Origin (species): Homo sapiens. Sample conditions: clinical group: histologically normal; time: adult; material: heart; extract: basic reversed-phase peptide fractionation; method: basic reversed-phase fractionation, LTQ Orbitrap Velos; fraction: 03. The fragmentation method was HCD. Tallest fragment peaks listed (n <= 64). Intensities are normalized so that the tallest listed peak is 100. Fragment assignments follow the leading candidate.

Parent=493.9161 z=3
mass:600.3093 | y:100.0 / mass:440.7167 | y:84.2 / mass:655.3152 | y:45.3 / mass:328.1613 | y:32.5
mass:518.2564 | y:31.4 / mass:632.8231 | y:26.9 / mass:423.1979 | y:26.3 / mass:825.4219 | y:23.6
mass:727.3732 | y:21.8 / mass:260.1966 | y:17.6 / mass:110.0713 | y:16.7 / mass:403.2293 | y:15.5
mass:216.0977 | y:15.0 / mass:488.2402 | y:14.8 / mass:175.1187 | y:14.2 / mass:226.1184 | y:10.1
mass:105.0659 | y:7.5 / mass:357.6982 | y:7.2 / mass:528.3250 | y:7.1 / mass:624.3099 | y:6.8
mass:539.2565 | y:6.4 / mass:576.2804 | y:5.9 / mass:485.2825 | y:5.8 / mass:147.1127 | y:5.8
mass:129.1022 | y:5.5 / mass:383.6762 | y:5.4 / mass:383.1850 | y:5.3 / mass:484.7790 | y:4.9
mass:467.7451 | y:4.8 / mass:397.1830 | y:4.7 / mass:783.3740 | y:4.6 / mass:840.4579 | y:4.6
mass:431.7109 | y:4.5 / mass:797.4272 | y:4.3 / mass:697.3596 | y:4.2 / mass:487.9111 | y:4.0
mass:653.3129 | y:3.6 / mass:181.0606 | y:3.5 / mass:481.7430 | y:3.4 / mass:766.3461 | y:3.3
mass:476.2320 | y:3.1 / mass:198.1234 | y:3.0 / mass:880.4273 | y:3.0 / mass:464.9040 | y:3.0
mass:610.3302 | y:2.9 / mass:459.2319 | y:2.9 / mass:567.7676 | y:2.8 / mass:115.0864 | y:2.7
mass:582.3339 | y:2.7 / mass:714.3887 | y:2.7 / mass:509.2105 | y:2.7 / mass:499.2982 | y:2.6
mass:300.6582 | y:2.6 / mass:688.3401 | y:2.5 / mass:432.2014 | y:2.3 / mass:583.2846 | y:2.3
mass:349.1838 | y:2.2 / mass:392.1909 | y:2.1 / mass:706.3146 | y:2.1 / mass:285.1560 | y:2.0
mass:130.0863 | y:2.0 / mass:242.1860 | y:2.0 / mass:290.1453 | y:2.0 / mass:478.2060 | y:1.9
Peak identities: [(175.1187, "y1"), (290.1453, "y2"), (403.2293, "y3"), (518.2564, "y4"), (655.3152, "y5"), (328.1613, "y5++"), (783.3740, "y6"), (392.1909, "y6++"), (880.4273, "y7"), (440.7167, "y7++"), (576.2804, "y9++"), (632.8231, "y10++"), (464.9040, "y11+++"), (216.0977, "b2"), (485.2825, "b4"), (600.3093, "b5"), (300.6582, "b5++"), (697.3596, "b6"), (349.1838, "b6++"), (825.4219, "b7"), (481.7430, "b8++"), (539.2565, "b9++"), (653.3129, "b11++"), (766.3461, "y6-NH3"), (383.1850, "y6-H2O++"), (383.6762, "y6-NH3++"), (431.7109, "y7-H2O++"), (432.2014, "y7-NH3++"), (567.7676, "y9-NH3++"), (624.3099, "y10-NH3++"), (688.3401, "y11-NH3++"), (583.2846, "b5-NH3"), (797.4272, "a7"), (487.9111, "p-H2O+++"), (488.2402, "p-NH3+++"), (198.1234, "internal-PQ-CO"), (226.1184, "internal-PQ"), (478.2060, "internal-DPQH"), (706.3146, "internal-PQHDLD"), (110.0713, "immonium H")]
Assignment: SQLRDPQHDLDR
Probability: 0.99
Not ruled out: none in contention
Theoretical neutral mass: 1478.7226 Da
Error: +2.6 ppm
Order not shown by the fragments: none